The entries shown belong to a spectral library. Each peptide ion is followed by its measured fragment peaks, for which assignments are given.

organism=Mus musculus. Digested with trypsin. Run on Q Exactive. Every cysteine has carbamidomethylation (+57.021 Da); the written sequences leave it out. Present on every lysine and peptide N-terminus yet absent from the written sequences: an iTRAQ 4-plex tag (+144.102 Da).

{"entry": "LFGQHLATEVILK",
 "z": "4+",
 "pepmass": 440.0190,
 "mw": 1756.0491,
 "x": [102.06, 110.07, 112.09, 120.08, 127.09, 130.07, 136.08, 145.11, 149.61, 149.65, 155.08, 158.09, 159.09, 159.11, 167.08, 171.12, 173.09, 173.13, 175.12, 183.11, 185.09, 197.13, 201.12, 215.14, 221.13, 228.05, 228.13, 229.12, 230.20, 246.19, 256.13, 258.19, 274.15, 274.19, 288.20, 291.21, 292.18, 298.17, 301.20, 326.18, 327.21, 331.21, 341.23, 344.19, 348.24, 350.17, 350.21, 361.22, 362.25, 364.20, 373.22, 378.25, 382.17, 387.19, 388.27, 398.70, 400.19, 402.25, 403.16, 404.30, 406.75, 407.70, 417.25, 420.75, 430.70, 435.27, 456.26, 458.27, 458.31, 476.25, 486.30, 497.78, 503.29, 516.31, 517.39, 533.27, 559.28, 562.35, 562.81, 571.31, 588.34, 589.38, 590.34, 600.35, 616.30, 617.29, 623.28, 660.33, 663.38, 673.32, 677.40, 699.35, 699.41, 700.34, 717.35, 724.33, 727.40, 745.34, 763.34, 781.35],
 "height": [34, 297, 35, 371, 109, 68, 160, 226, 51, 56, 208, 98, 164, 29, 36, 40, 32, 81, 376, 54, 30, 33, 67, 31, 42, 37, 40, 29, 33, 46, 69, 91, 35, 58, 87, 640, 66, 31, 31, 30, 49, 44, 43, 31, 40, 60, 116, 328, 31, 312, 92, 67, 45, 31, 30, 87, 47, 40, 30, 359, 50, 89, 68, 136, 75, 33, 114, 53, 34, 159, 71, 176, 39, 134, 67, 84, 178, 31, 31, 32, 30, 36, 259, 34, 33, 32, 90, 235, 50, 31, 38, 133, 38, 59, 999, 77, 154, 32, 85, 320],
 "assignment": ["immonium E", "immonium H", "", "immonium F", "", "", "", "intact tag", "", "", "", "", "", "", "", "", "", "", "", "", "", "", "", "", "", "", "", "", "a1", "", "", "b1", "", "y1-NH3", "", "y1", "", "", "", "", "", "", "", "", "", "", "", "", "", "b5++", "", "", "", "", "", "", "", "", "", "y2", "", "", "", "b6++", "", "", "b7++", "", "", "", "", "b8-H2O++", "", "", "y3", "", "", "a4", "", "b9++", "", "", "b4", "", "", "", "", "", "", "", "", "", "a5", "", "", "", "b5", "", "", ""]}
Confidence in the match: high, 99%

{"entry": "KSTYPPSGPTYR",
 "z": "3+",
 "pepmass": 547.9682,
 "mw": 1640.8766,
 "x": [104.05, 110.07, 136.08, 143.09, 144.11, 145.11, 145.11, 158.09, 163.12, 175.12, 195.16, 202.13, 207.14, 209.16, 226.08, 228.18, 232.14, 243.11, 246.19, 252.18, 265.12, 266.18, 267.12, 273.17, 276.17, 277.14, 281.18, 289.13, 289.20, 291.21, 294.19, 300.71, 303.20, 305.14, 306.16, 314.70, 336.23, 348.24, 348.72, 350.22, 362.25, 370.73, 384.73, 387.21, 388.27, 389.20, 392.24, 401.75, 404.30, 406.24, 415.24, 415.74, 417.31, 420.24, 434.20, 437.26, 437.73, 441.77, 446.24, 501.35, 512.30, 513.22, 515.30, 520.29, 530.25, 530.30, 531.23, 531.28, 531.35, 551.33, 559.32, 562.37, 569.36, 574.28, 587.38, 591.31, 593.30, 608.35, 631.32, 649.33, 671.44, 680.34, 699.44, 738.44, 740.46, 748.97, 750.45, 758.49, 760.36, 768.45, 777.39, 791.43, 812.39, 830.48, 838.46, 862.45, 874.44, 943.43, 949.46, 951.45],
 "height": [40, 157, 301, 41, 47, 310, 37, 85, 113, 354, 77, 41, 56, 47, 44, 128, 33, 62, 38, 52, 35, 212, 34, 115, 123, 55, 36, 58, 97, 999, 106, 237, 62, 64, 36, 373, 449, 48, 89, 554, 84, 166, 55, 47, 51, 67, 168, 54, 57, 112, 32, 84, 41, 248, 39, 112, 55, 41, 34, 35, 49, 53, 33, 169, 209, 52, 120, 65, 171, 48, 36, 44, 34, 34, 92, 38, 93, 124, 75, 122, 42, 188, 132, 34, 120, 38, 39, 84, 41, 60, 417, 95, 131, 55, 47, 36, 137, 87, 73, 270],
 "assignment": ["", "", "immonium Y", "", "", "intact tag", "", "y1-NH3", "", "y1", "", "", "", "b1++", "", "", "", "", "", "", "", "", "", "", "", "", "", "", "", "", "b3-H2O++", "", "b3++", "", "", "", "", "", "", "", "", "", "b4++", "", "", "y7++", "", "", "", "", "", "", "b1", "", "", "", "y8++", "", "", "", "", "", "", "", "", "", "", "", "", "", "", "", "", "", "b3-H2O", "", "y5", "", "", "", "", "y6", "", "", "a4", "", "b4-H2O", "", "y7-NH3", "b4", "y7", "", "", "", "", "", "y8", "", "", ""]}
Confidence in the match: high, 99%